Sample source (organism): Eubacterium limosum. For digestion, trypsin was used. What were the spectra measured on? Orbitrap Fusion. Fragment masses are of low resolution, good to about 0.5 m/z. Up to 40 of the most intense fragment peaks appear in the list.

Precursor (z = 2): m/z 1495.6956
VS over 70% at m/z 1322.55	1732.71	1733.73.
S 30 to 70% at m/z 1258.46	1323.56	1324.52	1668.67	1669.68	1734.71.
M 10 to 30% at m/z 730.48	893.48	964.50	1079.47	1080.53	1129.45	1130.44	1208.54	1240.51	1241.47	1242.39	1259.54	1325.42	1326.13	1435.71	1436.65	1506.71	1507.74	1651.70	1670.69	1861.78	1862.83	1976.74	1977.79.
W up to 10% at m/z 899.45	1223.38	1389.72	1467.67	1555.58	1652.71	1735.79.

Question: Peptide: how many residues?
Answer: The peptide is 26 residues long.

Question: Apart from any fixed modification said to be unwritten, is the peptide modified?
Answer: No modification to report.

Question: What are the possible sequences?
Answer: VLESNQDLDDEPEAINEDAYANWIVK 0.99

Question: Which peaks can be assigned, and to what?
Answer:
y6	730.48
y7	893.48
y8	964.50
y9	1079.47
y10	1208.54
y11	1322.55
y12	1435.71
y13	1506.71
y15	1732.71
y16	1861.78
y17	1976.74
y24^2+	1389.72
b8	899.45
b10	1129.45
b11	1258.46
b14	1555.58
b15	1668.67
b11-H2O	1240.51
b11-NH3	1241.47
b15-NH3	1651.70
y9 iso1	1080.53
b10 iso1	1130.44
b11-NH3 iso1	1242.39
b11 iso1	1259.54
y11 iso1	1323.56
y12 iso1	1436.65
b15-NH3 iso1	1652.71
b15 iso1	1669.68
y15 iso1	1733.73
y16 iso1	1862.83
y17 iso1	1977.79